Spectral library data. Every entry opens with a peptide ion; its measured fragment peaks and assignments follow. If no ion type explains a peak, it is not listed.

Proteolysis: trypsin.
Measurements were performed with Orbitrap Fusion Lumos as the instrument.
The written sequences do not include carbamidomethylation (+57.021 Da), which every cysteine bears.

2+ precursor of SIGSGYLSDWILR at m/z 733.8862
136.076,139 [Imm-Y]
159.092,75 [Imm-W]
173.128,552 [a2]
175.119,144 [y1]
201.124,167 [b2]
240.135,46 [b3-H2O]
258.145,81 [b3]
587.368,350 [y4]
702.392,118 [y5]
789.426,472 [y6]
902.511,493 [y7]
1048.544,139 [y8-NH3]
1065.573,188 [y8]
1122.595,351 [y9]
1209.628,135 [y10]
1248.636,66 [y11-H2O]
1266.652,1000 [y11]
Estimated probability: 99%

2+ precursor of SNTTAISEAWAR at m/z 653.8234
175.119,86 [y1]
185.056,48 [b2-NH3]
202.083,218 [b2]
216.098,20 [internal NT]
246.157,45 [y2]
256.131,62 [internal TTA-H2O]
274.140,18 [internal TTA]
285.120,74 [b3-H2O]
288.120,41 [internal SEA]
303.131,78 [b3]
386.168,89 [b4-H2O]
401.204,21 [internal AISE]
415.210,51 [y3-NH3]
432.237,68 [y3]
457.206,68 [b5-H2O]
475.214,29 [b5]
486.250,18 [y4-NH3]
503.274,230 [y4]
632.317,151 [y5]
702.327,29 [y6-NH3]
719.349,1000 [y6]
814.422,22 [y7-H2O]
832.433,865 [y7]
885.457,21 [y8-H2O]
903.470,842 [y8]
986.507,40 [y9-H2O]
1004.518,565 [y9]
1087.548,31 [y10-H2O]
1105.566,300 [y10]
Estimated probability: 99%

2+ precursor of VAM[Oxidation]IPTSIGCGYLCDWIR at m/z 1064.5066
171.112,42 [b2]
175.119,136 [y1]
268.129,75 [internal PTS-H2O]
286.139,46 [internal PTS]
288.202,30 [y2]
332.164,713 [internal AM[Oxidation]I]
474.282,544 [y3]
589.309,52 [y4]
749.338,139 [y5]
862.418,112 [y6]
1025.485,49 [y7]
1082.506,270 [y8]
1242.545,186 [y9]
1282.537,34 [y10-NH3]
1299.560,1000 [y10]
Estimated probability: 90%
Not ruled out: VAMIP[Oxidation]TSIGCGYLCDWIR [5%]

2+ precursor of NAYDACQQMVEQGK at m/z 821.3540
147.112,212 [y1]
158.092,1000 [a2]
186.087,854 [b2]
186.123,127 [y2-H2O]
204.134,724 [y2]
229.119,114 [internal VE]
232.075,108 [internal AC]
257.125,219 [internal QQ]
279.097,375 [internal YD]
289.096,321 [internal CQ]
314.182,282 [y3-H2O]
315.166,492 [y3-NH3]
331.139,136 [b3-H2O]
332.124,199 [b3-NH3]
332.193,515 [y3]
347.101,165 [internal DAC]
349.150,586 [b3]
350.135,358 [internal AYD]
417.154,493 [internal CQQ]
443.224,645 [y4-H2O]
461.234,898 [y4]
464.174,186 [b4]
535.215,121 [b5]
548.193,215 [internal CQQM]
560.302,701 [y5]
691.341,642 [y6]
801.383,132 [y7-H2O]
802.375,298 [y7-NH3]
819.395,460 [y7]
930.434,362 [y8-NH3]
947.453,250 [y8]
1107.490,524 [y9]
1178.526,523 [y10]
1276.522,141 [y11-NH3]
1293.549,594 [y11]
1456.624,129 [y12]
Estimated probability: 99%